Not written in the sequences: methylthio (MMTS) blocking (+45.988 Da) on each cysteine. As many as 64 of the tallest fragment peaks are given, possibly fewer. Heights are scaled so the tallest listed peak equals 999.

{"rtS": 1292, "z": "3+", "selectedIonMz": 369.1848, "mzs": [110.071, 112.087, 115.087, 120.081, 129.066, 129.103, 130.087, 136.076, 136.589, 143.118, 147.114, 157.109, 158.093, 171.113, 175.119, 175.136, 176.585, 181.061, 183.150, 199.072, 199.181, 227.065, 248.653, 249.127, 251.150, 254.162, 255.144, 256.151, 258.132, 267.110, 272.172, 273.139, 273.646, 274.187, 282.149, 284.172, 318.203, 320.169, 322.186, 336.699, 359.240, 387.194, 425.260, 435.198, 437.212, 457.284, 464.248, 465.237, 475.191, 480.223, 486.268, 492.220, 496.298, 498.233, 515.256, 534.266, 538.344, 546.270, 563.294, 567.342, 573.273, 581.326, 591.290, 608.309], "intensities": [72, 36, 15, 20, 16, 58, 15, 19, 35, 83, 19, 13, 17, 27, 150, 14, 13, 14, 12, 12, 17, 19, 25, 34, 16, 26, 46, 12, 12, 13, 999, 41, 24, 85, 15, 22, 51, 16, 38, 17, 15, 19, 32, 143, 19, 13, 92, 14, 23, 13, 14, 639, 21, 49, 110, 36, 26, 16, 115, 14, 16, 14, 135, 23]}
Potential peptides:
1) RYDGVQDPR (0.99)
PTMs: none | Formula: C46H72N16O16 | Precursor error: +1.2 ppm | Backbone bonds with an ion: 7 of 8 | Neutral mass: 1104.533 Da | Residues the ladder does not order: R1-Y2
Interpreted peaks: 272.17 -> y2, 492.22 -> b4, 175.12 -> y1, 435.20 -> b3, 591.29 -> b5, 563.29 -> a5, 515.26 -> y4, 498.23 -> y4-NH3, 255.14 -> y2-NH3, 112.09 -> R-NH3 immonium, 136.59 -> y2++, 249.13 -> y4-H2O++, 254.16 -> y2-H2O, 475.19 -> b4-NH3, 387.19 -> y3, 136.08 -> Y immonium, 158.09 -> y1-NH3, 573.27 -> b5-H2O, 320.17 -> b2, 157.11 -> y1-H2O, 258.13 -> y4++

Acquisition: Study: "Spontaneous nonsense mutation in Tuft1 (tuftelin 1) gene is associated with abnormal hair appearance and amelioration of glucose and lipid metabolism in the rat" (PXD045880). The sample comes from Rattus norvegicus. Experimental condition: strain: BXH6 recombinant inbred; material: liver; genotype: wild type. Proteolysis: trypsin. MS2 spectra: HCD, acquired on Orbitrap Exploris 480.